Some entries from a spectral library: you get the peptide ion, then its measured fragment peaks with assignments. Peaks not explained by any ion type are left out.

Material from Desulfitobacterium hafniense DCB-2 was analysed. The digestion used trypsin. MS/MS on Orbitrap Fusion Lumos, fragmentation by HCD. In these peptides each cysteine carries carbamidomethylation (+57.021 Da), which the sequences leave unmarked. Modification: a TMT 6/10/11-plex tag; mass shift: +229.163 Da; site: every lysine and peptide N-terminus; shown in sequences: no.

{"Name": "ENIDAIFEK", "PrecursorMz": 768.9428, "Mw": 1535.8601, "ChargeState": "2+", "data": [[120.082,2.2,"imm(F)"],[200.141,4.0,"int(NI-CO)"],[228.136,3.8,"int(NI)"],[230.172,87.7,"whole tag"],[300.158,4.3,"int(IDA)"],[331.221,23.3,"a1+"],[343.165,4.4,"int(NID)"],[359.217,36.8,"b1+"],[376.280,40.6,"y1+"],[414.203,5.2,"int(NIDA)"],[445.266,12.5,"a2+"],[473.261,47.8,"b2+"],[487.313,2.8,"y2-H2O+"],[505.324,22.8,"y2+"],[558.351,24.4,"a3+"],[586.346,14.9,"b3+"],[652.394,42.3,"y3+"],[683.363,1.8,"b4-H2O+"],[684.348,3.8,"b4-NH3+"],[701.374,100.0,"b4+"],[744.417,6.7,"a5+"],[755.386,1.8,"b5-NH3+"],[759.940,3.6,"p-H2O++"],[760.434,5.7,"p-NH3++"],[765.479,14.4,"y4+"],[772.412,58.8,"b5+"],[836.517,31.4,"y5+"],[857.502,10.6,"a6+"],[885.497,31.9,"b6+"],[951.545,16.2,"y6+"],[1004.572,2.9,"a7+"],[1032.567,11.0,"b7+"],[1064.630,4.8,"y7+"],[1161.613,9.3,"b8+"],[1178.672,6.7,"y8+"]]}
Confidence: 99%

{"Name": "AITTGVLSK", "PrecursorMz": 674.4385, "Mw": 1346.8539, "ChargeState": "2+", "data": [[230.171,100.0,"whole tag"],[242.115,2.7,"int(TTG-H2O)"],[260.126,1.8,"int(TTG)"],[273.214,31.1,"a1+"],[301.209,69.3,"b1+"],[359.195,2.7,"int(TTGV)"],[376.278,23.2,"y1+"],[386.299,16.9,"a2+"],[414.294,35.4,"b2+"],[463.311,31.2,"y2+"],[487.347,3.5,"a3+"],[497.333,3.3,"b3-H2O+"],[515.343,22.4,"b3+"],[576.396,23.3,"y3+"],[588.395,4.1,"a4+"],[598.380,3.6,"b4-H2O+"],[616.390,14.0,"b4+"],[655.402,4.6,"b5-H2O+"],[732.486,17.7,"y5+"],[744.486,14.3,"a6+"],[772.481,28.7,"b6+"],[815.524,1.9,"y6-H2O+"],[833.534,16.1,"y6+"],[857.572,1.8,"a7+"],[885.565,15.4,"b7+"],[916.573,1.9,"y7-H2O+"],[934.582,27.6,"y7+"],[954.592,1.6,"b8-H2O+"],[972.598,5.0,"b8+"],[1047.666,12.5,"y8+"]]}
Confidence: 99%